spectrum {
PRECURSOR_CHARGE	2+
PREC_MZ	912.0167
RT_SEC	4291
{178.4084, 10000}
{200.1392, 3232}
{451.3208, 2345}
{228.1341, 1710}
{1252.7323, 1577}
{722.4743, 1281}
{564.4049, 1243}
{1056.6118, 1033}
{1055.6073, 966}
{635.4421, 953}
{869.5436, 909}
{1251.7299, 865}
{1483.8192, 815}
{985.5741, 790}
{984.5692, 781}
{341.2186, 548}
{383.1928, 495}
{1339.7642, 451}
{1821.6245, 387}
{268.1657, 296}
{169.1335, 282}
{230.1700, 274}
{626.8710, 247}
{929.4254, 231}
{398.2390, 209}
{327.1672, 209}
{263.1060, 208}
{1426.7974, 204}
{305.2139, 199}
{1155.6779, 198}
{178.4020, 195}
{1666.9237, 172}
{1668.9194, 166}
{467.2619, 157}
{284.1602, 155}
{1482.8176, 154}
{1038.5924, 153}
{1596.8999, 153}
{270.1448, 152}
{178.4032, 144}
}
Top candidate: NIIGSSPVADFSAIK(+304.21) (prob. 0.99)
PTMs: a TMTpro tag on K15
Mass error: +1.5 ppm
Backbone bonds with an ion: 11 of 14
Protein match: Epidermal growth factor receptor substrate 15 (EPS15, P42566)
Position in protein: 319-333
Species: Homo sapiens
Neutral mass: 1822.019 Da
Order taken from the database: N1-I2, P7-V8
Matched peaks:
ion	m/z
a2	200.1392
y1	451.3208
b2	228.1341
y4	722.4743
y2	564.4049
y7 13C	1056.6118
y7	1055.6073
y3	635.4421
y5	869.5436
y9	1251.7299
y6 13C	985.5741
y6	984.5692
b3	341.2186
PVAD internal	383.1928
PVA internal	268.1657
b4	398.2390
tag ion	305.2139
b5-H2O	467.2619
SPV internal	284.1602
y12	1482.8176

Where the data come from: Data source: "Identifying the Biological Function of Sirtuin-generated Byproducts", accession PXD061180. In terms of species, the sample is from Homo sapiens. Sample conditions: strain: HCT116; material: cell lysate; extract: soluble fraction after 48-58 °C heat gradient; multiplexed treatments: water control, O-acetyl-ADP-ribose, ADP-ribose, nicotinamide, NAD, AMP (1 mM each). Proteolytic enzyme: trypsin. Precursors were fragmented using HCD; instrument: Orbitrap Fusion Lumos.